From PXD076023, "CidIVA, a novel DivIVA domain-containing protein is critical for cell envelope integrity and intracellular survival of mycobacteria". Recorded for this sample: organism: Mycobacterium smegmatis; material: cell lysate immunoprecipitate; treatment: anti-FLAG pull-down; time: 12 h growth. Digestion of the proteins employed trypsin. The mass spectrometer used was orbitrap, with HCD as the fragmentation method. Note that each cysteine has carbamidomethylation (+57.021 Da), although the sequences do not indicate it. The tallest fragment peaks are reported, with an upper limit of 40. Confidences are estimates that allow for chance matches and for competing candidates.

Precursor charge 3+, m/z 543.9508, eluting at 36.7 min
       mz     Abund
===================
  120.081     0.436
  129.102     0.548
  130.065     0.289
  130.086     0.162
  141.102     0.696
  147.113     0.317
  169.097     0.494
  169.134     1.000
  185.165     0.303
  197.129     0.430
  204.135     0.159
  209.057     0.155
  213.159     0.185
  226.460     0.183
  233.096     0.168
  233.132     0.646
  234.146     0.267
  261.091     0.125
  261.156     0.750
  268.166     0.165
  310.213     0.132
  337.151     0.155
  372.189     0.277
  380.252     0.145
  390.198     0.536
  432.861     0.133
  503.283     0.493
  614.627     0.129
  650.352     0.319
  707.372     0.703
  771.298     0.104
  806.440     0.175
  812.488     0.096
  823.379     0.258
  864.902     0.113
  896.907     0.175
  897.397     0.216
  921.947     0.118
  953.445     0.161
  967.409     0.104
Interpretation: NHYRIHTGDKPYK as its M+1 isotope, medium
Explained peaks: 147.113 [y1], 268.166 [y4(2+)], 650.352 [y5], 707.372 [y6], 129.102 [y1-H2O], 130.086 [y1-NH3], 390.198 [y3-NH3]